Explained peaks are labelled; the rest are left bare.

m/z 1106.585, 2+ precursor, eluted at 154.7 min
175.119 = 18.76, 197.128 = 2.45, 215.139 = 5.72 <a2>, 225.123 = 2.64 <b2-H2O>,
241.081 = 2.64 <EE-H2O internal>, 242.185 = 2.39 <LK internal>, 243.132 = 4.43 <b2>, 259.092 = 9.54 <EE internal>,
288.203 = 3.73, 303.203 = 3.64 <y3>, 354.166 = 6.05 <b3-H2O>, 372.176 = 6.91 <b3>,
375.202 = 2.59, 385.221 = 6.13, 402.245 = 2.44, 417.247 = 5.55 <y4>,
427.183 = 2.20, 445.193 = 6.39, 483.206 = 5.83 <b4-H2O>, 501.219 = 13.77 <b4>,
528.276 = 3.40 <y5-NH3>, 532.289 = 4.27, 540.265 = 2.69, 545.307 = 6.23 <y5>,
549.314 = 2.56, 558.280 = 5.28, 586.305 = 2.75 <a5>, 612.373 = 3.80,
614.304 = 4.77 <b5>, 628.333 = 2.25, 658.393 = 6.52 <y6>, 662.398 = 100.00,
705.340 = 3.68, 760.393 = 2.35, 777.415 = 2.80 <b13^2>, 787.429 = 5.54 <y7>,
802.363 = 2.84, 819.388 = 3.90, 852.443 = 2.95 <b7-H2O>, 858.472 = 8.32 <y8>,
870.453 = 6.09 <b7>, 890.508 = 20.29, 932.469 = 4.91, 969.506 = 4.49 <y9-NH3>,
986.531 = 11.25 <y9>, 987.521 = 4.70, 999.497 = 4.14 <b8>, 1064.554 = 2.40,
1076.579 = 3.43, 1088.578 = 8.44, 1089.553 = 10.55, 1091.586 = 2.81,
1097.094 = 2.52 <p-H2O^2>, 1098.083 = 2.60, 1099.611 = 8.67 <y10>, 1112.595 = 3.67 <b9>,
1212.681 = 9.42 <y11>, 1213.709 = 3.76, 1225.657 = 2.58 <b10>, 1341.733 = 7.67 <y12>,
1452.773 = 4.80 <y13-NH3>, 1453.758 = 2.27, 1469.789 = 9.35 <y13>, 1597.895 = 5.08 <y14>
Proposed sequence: EIEELKQELIQAEIQNGVK via the M+1 peak (prob. 90%)
Theoretical neutral mass: 2210.1794 Da
Measured neutral mass: 2211.155 Da (M+1 peak)
Residues whose order the peaks leave open: E1-I2, G17-K19

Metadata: Organism(s): Homo sapiens. Recorded for this sample: material: cell line; strain: OVCAR5. Peptides were produced with trypsin as the protease. Spectra were acquired by HCD fragmentation.